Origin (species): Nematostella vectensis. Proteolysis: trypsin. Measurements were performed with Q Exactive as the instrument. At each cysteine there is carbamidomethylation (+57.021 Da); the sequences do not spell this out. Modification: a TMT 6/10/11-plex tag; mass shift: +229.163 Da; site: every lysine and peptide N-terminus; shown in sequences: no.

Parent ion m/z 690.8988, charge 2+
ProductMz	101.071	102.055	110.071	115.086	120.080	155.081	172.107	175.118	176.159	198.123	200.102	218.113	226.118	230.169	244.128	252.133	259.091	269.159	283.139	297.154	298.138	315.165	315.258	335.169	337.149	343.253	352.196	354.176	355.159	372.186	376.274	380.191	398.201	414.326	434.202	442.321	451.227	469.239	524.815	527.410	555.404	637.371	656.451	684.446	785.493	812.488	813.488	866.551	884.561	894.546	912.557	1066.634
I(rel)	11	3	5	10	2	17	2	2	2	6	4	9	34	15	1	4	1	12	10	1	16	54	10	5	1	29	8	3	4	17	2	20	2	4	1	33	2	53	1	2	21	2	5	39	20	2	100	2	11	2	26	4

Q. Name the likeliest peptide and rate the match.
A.
1) IVIEEVPGPQA 0.99

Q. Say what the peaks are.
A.
101.071: imm Q
102.055: imm E
155.081: internal PG
198.123: internal PQ-CO
200.102: y2-H2O
218.113: y2
226.118: internal PQ
230.169: tag ion
252.133: internal PGP
259.091: internal EE
283.139: internal GPQ
297.154: y3-H2O
298.138: y3-NH3
315.165: y3
315.258: a1
343.253: b1
354.176: y4-H2O
355.159: y4-NH3
372.186: y4
380.191: internal PGPQ
414.326: a2
442.321: b2
469.239: y5
527.410: a3
555.404: b3
656.451: a4
684.446: b4
785.493: a5
813.488: b5
884.561: a6
894.546: b6-H2O
912.557: b6
1066.634: b8

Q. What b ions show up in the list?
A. b1, b2, b3, b4, b5, b6 and b8.

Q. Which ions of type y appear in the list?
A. y2, y3, y4 and y5.